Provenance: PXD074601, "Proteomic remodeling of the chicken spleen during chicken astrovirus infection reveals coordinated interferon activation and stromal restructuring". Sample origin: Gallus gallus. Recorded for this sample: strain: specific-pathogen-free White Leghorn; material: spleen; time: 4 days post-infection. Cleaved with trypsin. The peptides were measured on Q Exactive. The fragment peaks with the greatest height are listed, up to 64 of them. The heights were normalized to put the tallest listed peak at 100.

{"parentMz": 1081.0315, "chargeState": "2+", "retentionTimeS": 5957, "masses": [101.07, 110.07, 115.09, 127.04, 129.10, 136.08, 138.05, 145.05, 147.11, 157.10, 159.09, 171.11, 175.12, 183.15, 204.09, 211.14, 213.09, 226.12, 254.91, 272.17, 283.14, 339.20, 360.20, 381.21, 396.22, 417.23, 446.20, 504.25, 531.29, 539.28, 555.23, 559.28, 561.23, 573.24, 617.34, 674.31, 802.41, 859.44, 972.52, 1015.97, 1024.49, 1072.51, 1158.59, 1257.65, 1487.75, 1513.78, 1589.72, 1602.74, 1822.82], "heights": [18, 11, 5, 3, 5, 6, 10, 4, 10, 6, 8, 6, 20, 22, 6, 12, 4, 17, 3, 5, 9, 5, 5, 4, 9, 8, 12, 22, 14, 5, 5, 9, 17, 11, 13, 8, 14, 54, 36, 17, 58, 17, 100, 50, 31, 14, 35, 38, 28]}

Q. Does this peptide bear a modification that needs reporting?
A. No reportable modification.

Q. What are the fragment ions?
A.
175.12,y1
360.20,y3
417.23,y4
504.25,y5
617.34,y6
802.41,y8
859.44,y9
972.52,y10
1158.59,y12
1257.65,y13
1487.75,y15
1602.74,y16
1822.82,y18
1024.49,y20 2+
211.14,b2
339.20,b3
396.22,b4
559.28,b5
674.31,b6
1015.97,y20-NH3 2+
183.15,a2
531.29,a5
1072.51,precursor-NH3 2+
129.10,internal VG-CO
157.10,internal VG
171.11,internal LG
226.12,internal PQ
283.14,internal PQG
446.20,internal PQGY
561.23,internal PQGYD
101.07,Imm-Q
136.08,Imm-Y

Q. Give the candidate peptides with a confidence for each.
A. LPQGYDTEVGELGGQLSGGQR
Estimated probability: 99%
Not ruled out: none in contention

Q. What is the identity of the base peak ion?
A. m/z 1158.59 is due to y12, that is, the last 12 residues (GELGGQLSGGQR), charge 1+.